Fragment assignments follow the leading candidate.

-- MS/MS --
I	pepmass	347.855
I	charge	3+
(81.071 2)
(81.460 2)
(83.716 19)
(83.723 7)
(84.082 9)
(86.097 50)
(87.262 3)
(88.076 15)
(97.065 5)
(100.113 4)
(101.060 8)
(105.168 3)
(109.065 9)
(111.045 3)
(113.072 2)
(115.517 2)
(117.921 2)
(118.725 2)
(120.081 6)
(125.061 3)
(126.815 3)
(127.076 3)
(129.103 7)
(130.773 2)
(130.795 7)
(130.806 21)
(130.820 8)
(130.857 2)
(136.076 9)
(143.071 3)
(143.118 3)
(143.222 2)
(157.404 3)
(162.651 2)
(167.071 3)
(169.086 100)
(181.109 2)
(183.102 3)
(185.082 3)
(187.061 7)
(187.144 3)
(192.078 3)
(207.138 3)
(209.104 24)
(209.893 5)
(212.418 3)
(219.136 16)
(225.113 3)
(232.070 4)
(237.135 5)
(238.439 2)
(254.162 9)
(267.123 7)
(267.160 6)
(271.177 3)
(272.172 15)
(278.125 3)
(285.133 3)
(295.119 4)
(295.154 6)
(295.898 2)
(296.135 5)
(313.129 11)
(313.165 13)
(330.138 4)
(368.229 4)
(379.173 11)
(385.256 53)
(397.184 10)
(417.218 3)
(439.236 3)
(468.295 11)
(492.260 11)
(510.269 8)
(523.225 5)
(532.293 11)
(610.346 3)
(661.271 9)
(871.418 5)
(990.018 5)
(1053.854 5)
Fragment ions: 385.256: y3, 532.293: y4, 209.104: b2, 296.135: b3, 397.184: b4, 510.269: b5, 271.177: y2-NH3, 368.229: y3-NH3, 468.295: y4-CH4SO, 278.125: b3-H2O, 379.173: b4-H2O, 492.260: b5-H2O, 181.109: a2, 86.097: imm(L/I)
Top candidate: AHSTIM(+15.99)PRL (0.99)
PTMs: oxidation on M6; Calculated mass: 1040.5437 Da; Intensity explained: 31%; Bond coverage: 5 of 8; Protein: DNA replication licensing factor MCM4 (MCM4, P33991); Position in protein: 694-702; Precursor neutral mass: 1040.543 Da

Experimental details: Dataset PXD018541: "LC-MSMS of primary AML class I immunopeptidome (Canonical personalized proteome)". The origin of the sample is Homo sapiens. Experimental condition: material: leukemic blasts; clinical group: acute myeloid leukemia; extract: MHC class I peptides. Note that the peptides were measured with no protease digestion. The experiment used Q Exactive HF as its mass spectrometer.